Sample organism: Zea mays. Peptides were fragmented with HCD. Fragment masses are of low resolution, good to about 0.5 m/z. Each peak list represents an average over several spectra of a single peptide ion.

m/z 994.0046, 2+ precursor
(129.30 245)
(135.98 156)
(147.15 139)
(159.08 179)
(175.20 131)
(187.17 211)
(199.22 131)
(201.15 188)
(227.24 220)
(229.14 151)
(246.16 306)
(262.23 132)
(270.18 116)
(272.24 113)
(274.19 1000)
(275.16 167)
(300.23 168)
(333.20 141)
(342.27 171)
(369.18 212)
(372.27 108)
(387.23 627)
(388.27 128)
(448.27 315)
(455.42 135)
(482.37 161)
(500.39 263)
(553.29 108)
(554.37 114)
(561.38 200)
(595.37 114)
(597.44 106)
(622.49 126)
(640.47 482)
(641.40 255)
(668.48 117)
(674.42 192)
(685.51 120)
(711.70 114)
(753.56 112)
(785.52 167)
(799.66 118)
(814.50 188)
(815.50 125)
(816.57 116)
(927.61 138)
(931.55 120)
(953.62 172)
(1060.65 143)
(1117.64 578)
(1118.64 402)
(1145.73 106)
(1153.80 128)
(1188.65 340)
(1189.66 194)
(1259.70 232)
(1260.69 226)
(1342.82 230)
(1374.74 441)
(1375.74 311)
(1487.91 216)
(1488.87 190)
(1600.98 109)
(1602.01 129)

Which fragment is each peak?
147.15 y1, 262.23 y2, 333.20 y3, 448.27 y4, 561.38 y5, 674.42 y6, 931.55 y8, 1060.65 y9, 1117.64 y10, 1188.65 y11, 1259.70 y12, 1374.74 y13, 1487.91 y14, 1600.98 y15, 274.19 b2, 387.23 b3, 500.39 b4, 799.66 b7, 927.61 b9, 785.52 y7-NH3, 369.18 b3-H2O, 482.37 b4-H2O, 246.16 a2, 159.08 imm W, 388.27 b3 isotope, 1118.64 y10 isotope, 1189.66 y11 isotope, 1260.69 y12 isotope, 1375.74 y13 isotope, 1488.87 y14 isotope, 1602.01 y15 isotope

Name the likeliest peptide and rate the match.
SWILLDAAGEEQLLDADK - 99%